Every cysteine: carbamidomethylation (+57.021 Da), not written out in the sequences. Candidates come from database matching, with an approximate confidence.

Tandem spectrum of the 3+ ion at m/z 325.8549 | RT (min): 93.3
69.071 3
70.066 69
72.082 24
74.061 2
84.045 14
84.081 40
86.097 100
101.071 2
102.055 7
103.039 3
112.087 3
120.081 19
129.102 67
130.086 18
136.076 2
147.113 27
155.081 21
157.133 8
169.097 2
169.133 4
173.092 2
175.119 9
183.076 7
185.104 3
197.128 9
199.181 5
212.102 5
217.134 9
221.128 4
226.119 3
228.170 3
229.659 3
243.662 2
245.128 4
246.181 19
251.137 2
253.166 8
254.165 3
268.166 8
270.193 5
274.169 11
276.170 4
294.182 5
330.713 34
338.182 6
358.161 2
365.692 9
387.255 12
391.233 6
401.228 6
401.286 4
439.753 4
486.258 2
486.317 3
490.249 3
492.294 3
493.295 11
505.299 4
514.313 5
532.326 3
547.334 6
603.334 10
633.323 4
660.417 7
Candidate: PFKLDEVK
P(correct): 0.75
Not ruled out: PFKLEDVK [0.05]; anything else [0.20]
More than one peptide fits the precursor and some of the fragments.
Precursor neutral mass: 974.543 Da
Identified fragments under the best match:
| m/z | ion |
|---|---|
| 70.066 | P immonium |
| 72.082 | V immonium |
| 74.061 | y1++ |
| 84.045 | E-H2O immonium |
| 84.081 | K-NH3 immonium |
| 86.097 | L/I immonium |
| 102.055 | E immonium |
| 120.081 | F immonium |
| 129.102 | y1-H2O |
| 130.086 | y1-NH3 |
| 147.113 | y1 |
| 217.134 | a2 |
| 228.170 | y2-H2O |
| 245.128 | b2 |
| 246.181 | y2 |
| 276.170 | internal FK |
| 358.161 | internal LDE |
| 365.692 | b6++ |
| 439.753 | y7++ |
| 486.258 | internal KLDE |
| 490.249 | y4 |
| 603.334 | y5 |

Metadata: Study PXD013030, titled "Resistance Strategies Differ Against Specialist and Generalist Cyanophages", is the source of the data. The sample: organism: Synechococcus; treatment: cyanophage infection. The digestion used trypsin. MS2 spectra: HCD, acquired on Q Exactive.